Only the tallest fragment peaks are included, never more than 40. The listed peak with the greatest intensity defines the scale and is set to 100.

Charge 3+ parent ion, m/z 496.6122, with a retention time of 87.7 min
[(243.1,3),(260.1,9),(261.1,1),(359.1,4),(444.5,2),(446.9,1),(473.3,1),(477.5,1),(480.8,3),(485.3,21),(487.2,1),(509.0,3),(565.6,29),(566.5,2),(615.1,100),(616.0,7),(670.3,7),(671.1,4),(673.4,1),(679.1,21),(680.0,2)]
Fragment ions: b2-NH3 (243.1) | b2 (260.1) | b3 (359.1) | y4 (473.3) | y9++ (509.0) | y10++ (565.6) | y11++ (615.1) | y6 (673.4) | y12++ (679.1)
Assignment: MQVIETLAEGLKR
Assignment confidence: confident
Modified residues: none; Precursor error: -2.0 ppm; Bond coverage: 6 of 12; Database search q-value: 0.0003

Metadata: enzyme=trypsin. Precursors were fragmented using CID; instrument: LTQ Orbitrap. Fragment masses are of low resolution, good to about 0.5 m/z.